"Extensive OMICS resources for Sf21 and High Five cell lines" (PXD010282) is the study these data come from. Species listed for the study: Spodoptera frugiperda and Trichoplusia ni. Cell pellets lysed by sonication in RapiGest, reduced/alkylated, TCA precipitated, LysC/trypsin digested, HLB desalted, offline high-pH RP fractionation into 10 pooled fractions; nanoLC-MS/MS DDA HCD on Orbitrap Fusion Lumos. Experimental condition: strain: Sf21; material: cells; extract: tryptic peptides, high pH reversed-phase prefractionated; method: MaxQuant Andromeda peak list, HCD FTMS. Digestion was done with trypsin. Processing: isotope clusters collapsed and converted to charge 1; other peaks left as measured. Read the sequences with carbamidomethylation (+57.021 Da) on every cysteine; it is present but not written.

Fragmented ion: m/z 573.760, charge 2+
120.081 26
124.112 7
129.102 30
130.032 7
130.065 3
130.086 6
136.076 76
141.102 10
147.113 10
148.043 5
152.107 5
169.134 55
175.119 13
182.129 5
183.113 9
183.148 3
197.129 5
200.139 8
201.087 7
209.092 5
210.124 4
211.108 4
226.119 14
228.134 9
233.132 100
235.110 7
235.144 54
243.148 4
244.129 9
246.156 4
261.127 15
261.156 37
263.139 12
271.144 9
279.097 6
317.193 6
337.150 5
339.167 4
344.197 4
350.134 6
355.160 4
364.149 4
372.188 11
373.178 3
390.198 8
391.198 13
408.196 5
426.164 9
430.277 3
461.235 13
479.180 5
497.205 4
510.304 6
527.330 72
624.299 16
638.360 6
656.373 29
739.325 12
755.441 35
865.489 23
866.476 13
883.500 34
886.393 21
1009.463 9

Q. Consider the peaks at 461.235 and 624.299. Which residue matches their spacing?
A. Delta = 163.064; match: tyrosine (Y) (residue mass 163.063).

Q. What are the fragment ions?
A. 233.132 is a(2), 136.076 is imm. Y, 261.156 is y(2), 129.102 is y(1)-H2O, 120.081 is imm. F, 886.393 is y(7), 624.299 is y(5), 261.127 is b(2), 461.235 is y(4), 739.325 is y(6), 372.188 is y(3)-H2O, 147.113 is y(1), 426.164 is int FDY, 244.129 is y(2)-NH3, 390.198 is y(3), 130.086 is y(1)-NH3, 350.134 is int DYA, 479.180 is int DYAE, 408.196 is b(3), 197.129 is b(2)-CH4SO, 344.197 is b(3)-CH4SO, 497.205 is int FDYA, 364.149 is int YAE, 243.148 is y(2)-H2O

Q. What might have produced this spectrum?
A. M(ox)IFDYAENK
Chance of being right: 0.99

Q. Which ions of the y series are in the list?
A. y1, y2, y3, y4, y5, y6 and y7.

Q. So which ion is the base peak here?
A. mz=233.132; ion=a(2); description=the first 2 residues (MI), charge 1+, minus CO

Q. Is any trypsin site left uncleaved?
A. No site was missed.

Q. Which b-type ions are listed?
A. b2 and b3.